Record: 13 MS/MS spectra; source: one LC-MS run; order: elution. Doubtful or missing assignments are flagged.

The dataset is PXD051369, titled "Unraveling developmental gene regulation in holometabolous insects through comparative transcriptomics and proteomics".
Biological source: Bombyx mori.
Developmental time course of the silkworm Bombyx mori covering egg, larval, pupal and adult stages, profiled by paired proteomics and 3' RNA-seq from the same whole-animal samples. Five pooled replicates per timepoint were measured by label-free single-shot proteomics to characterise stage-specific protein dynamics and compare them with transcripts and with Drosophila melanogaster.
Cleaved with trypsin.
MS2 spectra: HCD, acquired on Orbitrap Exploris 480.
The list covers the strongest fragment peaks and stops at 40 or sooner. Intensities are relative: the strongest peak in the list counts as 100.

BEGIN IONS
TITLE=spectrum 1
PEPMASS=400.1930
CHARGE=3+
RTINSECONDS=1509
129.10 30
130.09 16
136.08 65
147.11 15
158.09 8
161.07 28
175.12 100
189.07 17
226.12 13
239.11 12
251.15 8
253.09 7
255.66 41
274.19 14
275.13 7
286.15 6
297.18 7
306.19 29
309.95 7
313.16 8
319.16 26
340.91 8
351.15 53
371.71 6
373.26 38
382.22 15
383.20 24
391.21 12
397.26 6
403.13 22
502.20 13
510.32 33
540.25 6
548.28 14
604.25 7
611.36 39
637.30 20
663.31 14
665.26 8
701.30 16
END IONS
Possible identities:
1. M[Oxidation]GS[Dehydrated]EVYHHLK [20%]
2. M[Oxidation]GSE[Dehydrated]VYHHLK [15%]
The fragments leave the site open.
Precursor neutral mass: 1197.557 Da
Ion assignments for the first candidate: 129.10 y1-H2O, 130.09 y1-NH3, 136.08 imm Y, 147.11 y1, 397.26 y3, 403.13 b4, 502.20 b5, 665.26 b6

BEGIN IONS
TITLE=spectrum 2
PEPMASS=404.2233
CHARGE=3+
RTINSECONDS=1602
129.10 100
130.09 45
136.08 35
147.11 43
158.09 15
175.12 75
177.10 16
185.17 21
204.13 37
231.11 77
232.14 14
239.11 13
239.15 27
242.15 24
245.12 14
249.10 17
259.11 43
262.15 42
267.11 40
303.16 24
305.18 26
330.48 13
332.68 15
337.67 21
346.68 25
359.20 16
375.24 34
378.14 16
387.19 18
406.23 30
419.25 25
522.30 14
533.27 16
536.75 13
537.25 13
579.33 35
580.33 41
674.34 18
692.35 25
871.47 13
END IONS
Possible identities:
1. [Delta:H(2)C(2)]-VRHEGSLTTGK [60%]
Precursor neutral mass: 1209.648 Da
Ion assignments: 129.10 y1-H2O, 130.09 y1-NH3, 147.11 y1, 204.13 y2, 303.16 b5++, 305.18 y3, 337.67 b6-H2O++, 346.68 b6++, 359.20 internal GSLT, 387.19 internal EGSL, 406.23 y4, 419.25 b3, 674.34 b6-H2O, 692.35 b6

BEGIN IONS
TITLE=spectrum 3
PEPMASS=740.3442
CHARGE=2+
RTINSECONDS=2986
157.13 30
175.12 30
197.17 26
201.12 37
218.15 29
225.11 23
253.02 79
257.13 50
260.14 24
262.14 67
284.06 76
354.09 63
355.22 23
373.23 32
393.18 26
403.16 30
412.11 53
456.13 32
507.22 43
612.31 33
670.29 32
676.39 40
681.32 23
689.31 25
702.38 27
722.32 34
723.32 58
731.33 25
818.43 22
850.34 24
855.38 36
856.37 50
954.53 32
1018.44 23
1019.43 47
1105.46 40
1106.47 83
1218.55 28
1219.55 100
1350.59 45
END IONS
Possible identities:
1. KMLSYGQYNMDK at M+2 [90%]
Modified residues: none
Chemical formula: C64H100N16O20S2
Bonds covered: 7 of 11
Precursor neutral mass: 1478.674 Da (M+2 peak)
Ion assignments: 260.14 b2, 262.14 y2, 355.22 b3-H2O, 373.23 b3, 393.18 y3, 507.22 y4, 670.29 y5, 1018.44 y8, 1019.43 y8 isotope, 1105.46 y9, 1106.47 y9 isotope, 1218.55 y10, 1219.55 y10 isotope

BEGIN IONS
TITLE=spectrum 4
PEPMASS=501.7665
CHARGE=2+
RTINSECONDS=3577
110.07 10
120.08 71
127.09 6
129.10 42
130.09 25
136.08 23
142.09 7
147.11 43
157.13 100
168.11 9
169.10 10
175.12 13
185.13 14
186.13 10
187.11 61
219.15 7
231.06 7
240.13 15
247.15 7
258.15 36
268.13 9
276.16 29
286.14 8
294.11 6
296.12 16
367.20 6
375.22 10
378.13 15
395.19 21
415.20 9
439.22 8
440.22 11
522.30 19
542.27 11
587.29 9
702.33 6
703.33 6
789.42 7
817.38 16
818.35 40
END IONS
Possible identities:
1. NVD[Dehydrated]AVFVEK [85%]
Modified residues: dehydration on D3
Chemical formula: C46H71N11O14
Mass error: +0.3 ppm
Bonds covered: 4 of 8
Precursor neutral mass: 1001.518 Da
Ion assignments: 120.08 imm F, 129.10 y1-H2O, 130.09 y1-NH3, 147.11 y1, 186.13 a2, 258.15 y2-H2O, 268.13 internal VD[Dehydrated]A, 276.16 y2, 367.20 internal VD[Dehydrated]AV, 375.22 y3, 415.20 internal D[Dehydrated]AVF, 522.30 y4

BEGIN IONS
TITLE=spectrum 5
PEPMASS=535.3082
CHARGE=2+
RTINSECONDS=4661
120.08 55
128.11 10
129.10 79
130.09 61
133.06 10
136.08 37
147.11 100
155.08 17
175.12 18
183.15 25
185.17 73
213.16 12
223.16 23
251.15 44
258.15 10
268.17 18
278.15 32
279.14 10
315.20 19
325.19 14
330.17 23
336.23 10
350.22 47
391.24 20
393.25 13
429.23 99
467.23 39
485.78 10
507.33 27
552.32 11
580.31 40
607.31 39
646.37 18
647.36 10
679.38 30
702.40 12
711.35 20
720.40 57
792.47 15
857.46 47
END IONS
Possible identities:
1. VIHLTN[Deamidated]LMK [98%]
Modified residues: deamidation on N6
Chemical formula: C48H84N12O13S
Mass error: +1.6 ppm
Bonds covered: 7 of 8
Precursor neutral mass: 1068.602 Da
Ion assignments: 129.10 y1-H2O, 130.09 y1-NH3, 147.11 y1, 185.17 a2, 213.16 b2, 223.16 internal IH-CO, 251.15 internal IH, 278.15 y2, 330.17 internal LTN[Deamidated], 350.22 b3, 391.24 y3, 429.23 y7++, 467.23 internal HLTN[Deamidated], 485.78 y8++, 607.31 y5, 679.38 b6, 720.40 y6, 792.47 b7, 857.46 y7

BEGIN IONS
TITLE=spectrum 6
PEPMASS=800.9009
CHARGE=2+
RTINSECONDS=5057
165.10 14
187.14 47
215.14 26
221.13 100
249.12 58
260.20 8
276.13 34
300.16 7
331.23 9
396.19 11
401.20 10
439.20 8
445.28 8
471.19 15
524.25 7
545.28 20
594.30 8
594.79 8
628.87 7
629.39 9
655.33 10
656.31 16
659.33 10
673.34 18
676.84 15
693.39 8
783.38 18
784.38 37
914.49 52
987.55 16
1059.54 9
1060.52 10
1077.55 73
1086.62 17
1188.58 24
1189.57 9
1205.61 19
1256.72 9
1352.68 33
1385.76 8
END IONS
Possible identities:
1. TFFQYLQQGH[Carbamidomethyl]FK [65%]
Precursor neutral mass: 1599.787 Da
Ion assignments: 221.13 a2, 249.12 b2, 276.13 internal FQ, 396.19 b3, 401.20 y6++, 439.20 internal FQY, 524.25 b4, 545.28 y4, 594.79 y9-NH3++, 656.31 y5-NH3, 673.34 y5, 676.84 y10++, 784.38 y6-NH3, 914.49 y7, 1060.52 y8-NH3, 1077.55 y8, 1188.58 y9-NH3, 1205.61 y9, 1352.68 y10

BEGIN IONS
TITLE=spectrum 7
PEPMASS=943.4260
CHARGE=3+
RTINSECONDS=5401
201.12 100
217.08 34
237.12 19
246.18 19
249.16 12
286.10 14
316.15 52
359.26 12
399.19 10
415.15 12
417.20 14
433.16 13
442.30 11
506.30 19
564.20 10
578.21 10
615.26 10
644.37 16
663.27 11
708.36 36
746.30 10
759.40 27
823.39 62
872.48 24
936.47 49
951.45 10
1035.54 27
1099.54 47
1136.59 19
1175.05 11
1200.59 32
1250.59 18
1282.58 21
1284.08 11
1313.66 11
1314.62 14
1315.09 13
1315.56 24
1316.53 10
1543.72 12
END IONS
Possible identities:
1. TVDTSEMVM[Dioxidation]MKDDLTYLDSDM[Oxidation]LVK [40%]
2. TVDTSEMVMM[Dioxidation]KDDLTYLDSDM[Oxidation]LVK [35%]
3. TVDTSEM[Dioxidation]VMMKDDLTYLDSDM[Oxidation]LVK [5%]
The fragments leave the site open.
Precursor neutral mass: 2827.256 Da
Ion assignments for the first candidate: 201.12 b2, 217.08 internal DT, 246.18 y2, 316.15 b3, 359.26 y3, 399.19 b4-H2O, 417.20 b4, 433.16 internal DTSE, 442.30 y4-CH4SO, 506.30 y4, 615.26 b6-H2O, 644.37 y6-CH4SO, 708.36 y6, 746.30 b7-H2O, 823.39 y7, 872.48 y8-CH4SO, 936.47 y8, 1035.54 y9-CH4SO, 1099.54 y9, 1136.59 y10-CH4SO, 1200.59 y10, 1543.72 y13

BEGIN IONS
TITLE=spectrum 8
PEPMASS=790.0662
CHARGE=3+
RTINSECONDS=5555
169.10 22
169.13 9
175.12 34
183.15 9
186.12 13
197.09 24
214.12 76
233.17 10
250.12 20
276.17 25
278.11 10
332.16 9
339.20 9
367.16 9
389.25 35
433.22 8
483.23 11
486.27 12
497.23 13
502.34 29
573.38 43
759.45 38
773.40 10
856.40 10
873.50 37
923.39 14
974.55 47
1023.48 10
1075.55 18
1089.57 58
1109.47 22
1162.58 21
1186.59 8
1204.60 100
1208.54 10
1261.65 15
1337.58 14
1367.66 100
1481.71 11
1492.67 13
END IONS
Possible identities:
1. FIHSENQHLVSPEALDFLDR at M+1 [90%]
Modified residues: none
Chemical formula: C106H159N29O33
Bonds covered: 6 of 19
Precursor neutral mass: 2367.177 Da (M+1 peak)
Ion assignments: 175.12 y1, 233.17 a2, 497.23 b8++, 856.40 b7, 1075.55 y9, 1162.58 y10, 1261.65 y11

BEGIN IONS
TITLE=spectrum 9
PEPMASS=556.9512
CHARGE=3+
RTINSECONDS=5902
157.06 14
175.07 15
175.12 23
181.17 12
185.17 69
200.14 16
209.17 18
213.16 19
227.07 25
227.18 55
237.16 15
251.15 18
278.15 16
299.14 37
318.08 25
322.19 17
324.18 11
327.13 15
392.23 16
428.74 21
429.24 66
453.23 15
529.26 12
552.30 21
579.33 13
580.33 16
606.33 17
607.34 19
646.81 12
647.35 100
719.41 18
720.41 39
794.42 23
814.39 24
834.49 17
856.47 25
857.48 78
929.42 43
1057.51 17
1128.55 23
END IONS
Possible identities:
1. VLYYAKDFDVFMR at M+2 [99%]
Modified residues: none
Chemical formula: C80H115N17O20S
Bonds covered: 8 of 12
Precursor neutral mass: 1667.832 Da (M+2 peak)
Ion assignments: 175.12 y1, 185.17 a2, 213.16 b2, 453.23 y3, 529.26 y8++, 552.30 y4, 720.41 b6-H2O, 814.39 y6, 929.42 y7, 1057.51 y8, 1128.55 y9

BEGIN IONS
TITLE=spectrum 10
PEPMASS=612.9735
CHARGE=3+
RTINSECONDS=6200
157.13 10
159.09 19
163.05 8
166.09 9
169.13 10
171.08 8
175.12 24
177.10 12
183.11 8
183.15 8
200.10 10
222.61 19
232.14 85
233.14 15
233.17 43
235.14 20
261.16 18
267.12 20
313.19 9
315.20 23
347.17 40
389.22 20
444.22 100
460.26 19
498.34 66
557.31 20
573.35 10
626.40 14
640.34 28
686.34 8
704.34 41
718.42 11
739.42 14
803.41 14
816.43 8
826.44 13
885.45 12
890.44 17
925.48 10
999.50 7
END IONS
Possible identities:
1. FLQAIENMSVM[Oxidation]LPN[Deamidated]GR [99%]
Modified residues: oxidation on M11 and deamidation on N14
Chemical formula: C79H129N21O25S2
Mass error: +4.2 ppm
Bonds covered: 13 of 15
Precursor neutral mass: 1835.899 Da
Ion assignments: 175.12 y1, 200.10 internal QA, 222.61 y4++, 232.14 y2, 233.17 a2, 261.16 b2, 313.19 internal LQA, 347.17 y3, 389.22 b3, 444.22 y4, 460.26 b4, 557.31 y5, 573.35 b5, 640.34 y6-CH4SO, 704.34 y6, 739.42 y7-CH4SO, 803.41 y7, 816.43 b7, 826.44 y8-CH4SO, 890.44 y8

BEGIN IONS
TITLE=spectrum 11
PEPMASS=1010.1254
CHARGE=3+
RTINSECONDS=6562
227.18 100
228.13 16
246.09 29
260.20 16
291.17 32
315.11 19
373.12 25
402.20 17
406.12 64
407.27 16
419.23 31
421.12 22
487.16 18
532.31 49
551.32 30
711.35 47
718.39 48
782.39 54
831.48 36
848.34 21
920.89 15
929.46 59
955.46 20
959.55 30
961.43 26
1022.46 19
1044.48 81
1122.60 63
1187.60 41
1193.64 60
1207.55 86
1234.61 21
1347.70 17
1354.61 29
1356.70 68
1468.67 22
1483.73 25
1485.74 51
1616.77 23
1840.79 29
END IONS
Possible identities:
1. LLLNM[Oxidation]DEKVDPC[Carbamidomethyl]DNFYDFAC[Carbamidomethyl]GSFLK at M+1 [99%]
Modified residues: oxidation on M5, carbamidomethylation on C12 and carbamidomethylation on C20
Chemical formula: C134H199N31O43S3
Bonds covered: 12 of 24
Precursor neutral mass: 3027.354 Da (M+1 peak)
Ion assignments: 227.18 b2, 228.13 internal LN, 260.20 y2, 373.12 internal DPC[Carbamidomethyl], 407.27 y3, 487.16 internal PC[Carbamidomethyl]DN, 551.32 y5, 711.35 y6, 782.39 y7, 920.89 y15++, 929.46 y8, 1044.48 y9, 1187.60 b10, 1207.55 y10, 1354.61 y11, 1468.67 y12, 1840.79 y15

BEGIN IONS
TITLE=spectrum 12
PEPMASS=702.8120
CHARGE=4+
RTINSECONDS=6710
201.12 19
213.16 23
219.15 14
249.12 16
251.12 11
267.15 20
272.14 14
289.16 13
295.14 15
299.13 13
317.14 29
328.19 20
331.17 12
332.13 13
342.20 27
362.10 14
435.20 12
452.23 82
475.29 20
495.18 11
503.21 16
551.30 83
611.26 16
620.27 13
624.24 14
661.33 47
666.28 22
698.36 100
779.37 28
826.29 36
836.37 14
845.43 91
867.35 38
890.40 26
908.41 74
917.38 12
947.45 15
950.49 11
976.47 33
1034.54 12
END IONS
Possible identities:
1. [Acetyl]-HHWYLEPSM[Oxidation]YESDVMFFVYNR [85%]
Modified residues: acetylation on the N-terminus and oxidation on M9
Chemical formula: C131H174N30O36S2
Mass error: +1.4 ppm
Bonds covered: 13 of 20
Precursor neutral mass: 2807.219 Da
Ion assignments: 267.15 internal FF-CO, 272.14 y2-NH3, 289.16 y2, 295.14 internal FF, 299.13 b2-H2O, 317.14 b2, 332.13 internal PSM[Oxidation], 435.20 y3-NH3, 452.23 y3, 503.21 b3, 551.30 y4, 611.26 b9-H2O++, 620.27 b9++, 624.24 internal PSM[Oxidation]YE, 666.28 b4, 698.36 y5, 779.37 b5, 845.43 y6, 867.35 b13++, 890.40 b6-H2O, 908.41 b6, 976.47 y7

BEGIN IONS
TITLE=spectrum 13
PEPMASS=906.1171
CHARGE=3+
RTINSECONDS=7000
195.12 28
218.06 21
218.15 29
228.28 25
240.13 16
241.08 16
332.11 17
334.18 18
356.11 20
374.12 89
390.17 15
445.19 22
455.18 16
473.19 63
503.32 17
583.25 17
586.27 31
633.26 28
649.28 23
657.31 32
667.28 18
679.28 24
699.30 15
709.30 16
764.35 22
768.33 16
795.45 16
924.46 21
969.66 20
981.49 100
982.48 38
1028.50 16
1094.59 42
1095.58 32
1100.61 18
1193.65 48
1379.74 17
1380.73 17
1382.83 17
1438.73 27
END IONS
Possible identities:
1. [Acetyl]-TDDVLAEQLYM[Oxidation]SVVIGEYETAIAK [40%]
Precursor neutral mass: 2715.329 Da
Ion assignments: 218.15 y2, 241.08 b2-H2O, 356.11 b3-H2O, 374.12 b3, 445.19 a4, 455.18 b4-H2O, 473.19 b4, 503.32 y5, 586.27 b5, 657.31 b6, 924.46 y8, 981.49 y9, 1193.65 y11, 1379.74 y13, 1380.73 y13 isotope